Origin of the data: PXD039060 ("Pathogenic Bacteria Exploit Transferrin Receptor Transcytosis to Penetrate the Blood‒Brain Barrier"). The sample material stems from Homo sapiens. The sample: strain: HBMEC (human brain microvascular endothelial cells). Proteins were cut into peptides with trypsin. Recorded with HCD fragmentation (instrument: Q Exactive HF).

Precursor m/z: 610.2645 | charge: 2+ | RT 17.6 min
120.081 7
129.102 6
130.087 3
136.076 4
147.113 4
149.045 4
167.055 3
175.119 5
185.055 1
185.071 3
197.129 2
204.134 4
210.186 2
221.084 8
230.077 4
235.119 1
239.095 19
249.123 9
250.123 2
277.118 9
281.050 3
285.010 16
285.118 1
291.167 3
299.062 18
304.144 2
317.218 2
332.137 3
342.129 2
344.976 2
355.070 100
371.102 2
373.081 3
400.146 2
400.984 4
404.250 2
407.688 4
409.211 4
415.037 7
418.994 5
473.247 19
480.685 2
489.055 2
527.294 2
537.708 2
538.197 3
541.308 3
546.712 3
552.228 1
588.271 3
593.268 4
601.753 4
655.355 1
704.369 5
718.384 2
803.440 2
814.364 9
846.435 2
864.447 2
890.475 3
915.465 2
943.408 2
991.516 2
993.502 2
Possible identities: {"FEEPEDPSNR": 0.98}
Modified residues: none | Matched intensity: 19% | Neutral mass: 1218.514 Da | Termini: one end was not made by the enzyme | Residues whose order the peaks leave open: F1-E2, P4-E5, P7-N9
Peak annotations:
175.119 → y1
473.247 → y4
588.271 → y5
814.364 → y7
407.688 → y7(2+)
943.408 → y8
277.118 → b2
249.123 → a2
601.753 → precursor-NH3(2+)
120.081 → Imm-F